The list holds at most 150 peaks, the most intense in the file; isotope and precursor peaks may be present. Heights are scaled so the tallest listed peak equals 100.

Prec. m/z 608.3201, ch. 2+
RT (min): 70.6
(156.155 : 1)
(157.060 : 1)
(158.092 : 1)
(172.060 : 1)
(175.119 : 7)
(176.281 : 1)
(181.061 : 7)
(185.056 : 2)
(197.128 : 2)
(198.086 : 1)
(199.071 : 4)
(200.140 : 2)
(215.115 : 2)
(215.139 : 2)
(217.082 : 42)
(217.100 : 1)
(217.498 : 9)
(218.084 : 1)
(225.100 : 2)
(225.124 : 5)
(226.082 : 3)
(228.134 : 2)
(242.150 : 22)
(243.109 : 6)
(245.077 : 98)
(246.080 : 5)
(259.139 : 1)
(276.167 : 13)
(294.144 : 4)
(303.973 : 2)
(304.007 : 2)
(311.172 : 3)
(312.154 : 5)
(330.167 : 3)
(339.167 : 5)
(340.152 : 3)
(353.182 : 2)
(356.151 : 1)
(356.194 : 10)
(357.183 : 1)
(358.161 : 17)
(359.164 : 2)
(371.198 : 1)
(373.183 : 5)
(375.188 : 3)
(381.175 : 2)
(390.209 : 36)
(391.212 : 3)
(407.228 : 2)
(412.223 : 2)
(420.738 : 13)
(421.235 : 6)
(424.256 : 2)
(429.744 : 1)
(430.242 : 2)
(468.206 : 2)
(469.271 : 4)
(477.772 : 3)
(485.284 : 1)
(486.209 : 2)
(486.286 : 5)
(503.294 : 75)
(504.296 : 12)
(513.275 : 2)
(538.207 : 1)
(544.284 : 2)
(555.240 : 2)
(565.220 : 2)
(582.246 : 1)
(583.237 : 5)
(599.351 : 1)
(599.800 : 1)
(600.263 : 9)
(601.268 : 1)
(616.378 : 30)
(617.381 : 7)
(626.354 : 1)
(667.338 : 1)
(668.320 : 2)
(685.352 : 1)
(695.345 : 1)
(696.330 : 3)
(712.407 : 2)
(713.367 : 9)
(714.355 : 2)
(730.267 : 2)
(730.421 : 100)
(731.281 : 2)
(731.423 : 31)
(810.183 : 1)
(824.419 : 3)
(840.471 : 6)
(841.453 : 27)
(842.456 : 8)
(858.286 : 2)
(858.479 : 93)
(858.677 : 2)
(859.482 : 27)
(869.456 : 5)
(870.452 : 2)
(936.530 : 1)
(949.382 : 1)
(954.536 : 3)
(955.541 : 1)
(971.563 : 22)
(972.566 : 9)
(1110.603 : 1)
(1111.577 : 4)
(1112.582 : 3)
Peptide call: DEIQNILNTR
How sure: 99%
Elemental formula: C50H86N16O19 | Theoretical neutral mass: 1214.6255 Da | Mass error: +0.1 ppm | Intensity explained: 84% | Cleavages seen: 8 of 9 | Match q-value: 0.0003 | Protein: Phosphodiesterase (pde6a, Q800E7) | Protein positions: 464-473 | Organism: Danio rerio | Observed mass: 1214.626 Da | Order not shown by the fragments: D1-E2
Labelled peaks: y1-NH3 (158.09), y1 (175.12), int NI-CO (200.14), int QN-CO (215.12), a2 (217.08), a2+i (218.08), int NI (228.13), int IQ (242.15), int QN (243.11), b2 (245.08), b2+i (246.08), y2-NH3 (259.14), y2 (276.17), a3 (330.17), b3-H2O (340.15), int IQN (356.19), b3 (358.16), b3+i (359.16), y3-NH3 (373.18), y3 (390.21), y3+i (391.21), y7-H2O(2+) (420.74), y7-NH3(2+) (421.24), y7(2+) (429.74), b4-H2O (468.21), y8-NH3(2+) (477.77), y4-H2O (485.28), y8(2+) (486.29), y4 (503.29), y4+i (504.30), b5-H2O (582.25), b5-NH3 (583.24), y5-NH3 (599.35), b5 (600.26), b5+i (601.27), y5 (616.38), y5+i (617.38), y6-H2O (712.41), y6 (730.42), y6+i (731.42), y7-H2O (840.47), y7-NH3 (841.45), y7-NH3+i (842.46), y7 (858.48), y7+i (859.48), y8-NH3 (954.54), y8-NH3+i (955.54), y8 (971.56), y8+i (972.57)

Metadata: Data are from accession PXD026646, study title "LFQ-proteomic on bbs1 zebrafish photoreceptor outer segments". The sample was obtained from Danio rerio. Sample details: material: photoreceptor outer segments (retina); genotype: wild type sibling; time: adult, 5 months; extract: sucrose gradient enriched outer segments. Peptides were produced with trypsin as the protease. Acquired on Q Exactive HF with HCD.